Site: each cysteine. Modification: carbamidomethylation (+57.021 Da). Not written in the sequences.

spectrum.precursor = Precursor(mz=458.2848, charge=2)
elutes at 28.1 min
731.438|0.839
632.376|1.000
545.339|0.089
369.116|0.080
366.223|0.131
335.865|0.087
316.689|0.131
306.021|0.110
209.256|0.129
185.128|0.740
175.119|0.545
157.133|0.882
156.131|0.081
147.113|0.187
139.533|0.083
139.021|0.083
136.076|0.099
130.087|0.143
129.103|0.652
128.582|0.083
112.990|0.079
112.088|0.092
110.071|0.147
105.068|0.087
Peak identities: y5 (632.376); a2 (157.133); y6 (731.438); b2 (185.128); y1 (175.119); y5++ (316.689); y6++ (366.223); immonium R-NH3 (112.088); y4 (545.339)
Peptide matches:
1. ALVSEKLR (95%)
Mods: none; Mass error: +0.1 ppm; Cleavages seen: 4 of 7; Protein match: Spectrin beta chain, non-erythrocytic 2 (SPTBN2, O15020); Residues: 1352-1359; Order not shown by the fragments: A1-L2, E5-L7

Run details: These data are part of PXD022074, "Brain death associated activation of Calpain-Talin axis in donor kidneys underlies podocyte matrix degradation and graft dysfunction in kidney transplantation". Sample source (organism): Homo sapiens. The sample: run type: fraction series; material: kidney cortex biopsy, pooled; fraction: gel slice 04. Protease: trypsin. Spectra were acquired on Q Exactive HF.